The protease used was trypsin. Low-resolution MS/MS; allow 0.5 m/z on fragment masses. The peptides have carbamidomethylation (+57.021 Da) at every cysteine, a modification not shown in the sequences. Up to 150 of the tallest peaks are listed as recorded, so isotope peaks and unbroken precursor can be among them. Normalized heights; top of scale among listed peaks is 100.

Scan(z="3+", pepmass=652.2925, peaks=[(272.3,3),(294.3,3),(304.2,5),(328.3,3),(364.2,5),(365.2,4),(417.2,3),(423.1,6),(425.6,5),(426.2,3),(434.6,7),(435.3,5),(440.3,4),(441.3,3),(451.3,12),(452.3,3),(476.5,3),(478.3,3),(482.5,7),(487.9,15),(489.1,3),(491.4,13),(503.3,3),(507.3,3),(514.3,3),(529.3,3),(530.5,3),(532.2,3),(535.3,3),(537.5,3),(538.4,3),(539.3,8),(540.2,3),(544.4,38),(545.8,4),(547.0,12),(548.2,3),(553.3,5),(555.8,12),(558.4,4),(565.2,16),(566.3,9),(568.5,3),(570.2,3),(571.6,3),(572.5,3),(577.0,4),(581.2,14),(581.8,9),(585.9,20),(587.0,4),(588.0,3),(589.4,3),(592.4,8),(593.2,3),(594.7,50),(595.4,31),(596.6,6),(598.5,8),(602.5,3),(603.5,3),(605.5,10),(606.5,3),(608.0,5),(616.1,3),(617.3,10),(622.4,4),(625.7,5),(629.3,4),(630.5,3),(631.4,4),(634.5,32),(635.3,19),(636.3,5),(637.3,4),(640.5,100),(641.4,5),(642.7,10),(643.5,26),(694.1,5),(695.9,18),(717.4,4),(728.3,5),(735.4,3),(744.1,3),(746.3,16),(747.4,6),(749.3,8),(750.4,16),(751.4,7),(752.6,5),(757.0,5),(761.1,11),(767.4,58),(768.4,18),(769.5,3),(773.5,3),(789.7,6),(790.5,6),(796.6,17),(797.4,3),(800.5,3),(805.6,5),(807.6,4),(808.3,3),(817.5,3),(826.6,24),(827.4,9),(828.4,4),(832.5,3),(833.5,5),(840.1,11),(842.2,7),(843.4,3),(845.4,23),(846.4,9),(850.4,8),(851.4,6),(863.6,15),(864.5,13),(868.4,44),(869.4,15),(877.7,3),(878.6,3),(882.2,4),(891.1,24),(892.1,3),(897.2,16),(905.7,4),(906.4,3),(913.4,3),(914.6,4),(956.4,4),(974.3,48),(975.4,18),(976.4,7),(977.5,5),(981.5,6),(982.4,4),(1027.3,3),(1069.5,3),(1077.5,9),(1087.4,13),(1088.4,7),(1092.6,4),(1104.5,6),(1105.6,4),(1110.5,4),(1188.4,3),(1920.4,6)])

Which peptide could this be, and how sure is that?
SGGGSADDVVELTDSNFER
Estimated probability: 99%
Alternatives: nothing close

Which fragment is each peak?
767.4 y6+, 594.7 b13++, 974.3 b11+, 868.4 y7+, 544.4 b12++, 643.5 b14-H2O++, 826.6 b17++, 891.1 b18++, 845.4 b10+, 585.9 b13-H2O++, 695.9 b15++, 975.4 b11+ iso1, 768.4 y6+ iso1, 796.6 y14-H2O++, 750.4 y6-NH3+, 746.3 b9+, 565.2 y4+, 869.4 y7+ iso1, 487.9 b11++, 491.4 y8++, 1087.4 b12+, 451.3 y3+, 555.8 y9++, 547.0 y9-H2O++, 761.1 y13-H2O++, 840.1 y15-H2O++, 605.5 y10++, 846.4 b10+ iso1, 850.4 y7-H2O+, 1088.4 b12+ iso1, 751.4 y6-NH3+ iso1, 423.1 b10++, 747.4 b9+ iso1, 981.5 y8+, 728.3 b9-H2O+, 304.2 y2+, 956.4 b11-H2O+, 1110.5 y9+, 982.4 y8+ iso1, 532.2 b7+, 452.3 y3+ iso1, 1069.5 b12-H2O+, 417.2 b6+

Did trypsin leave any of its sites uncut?
There are none.

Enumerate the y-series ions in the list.
y2, y3, y4, y6, y7, y8, y9 and y10.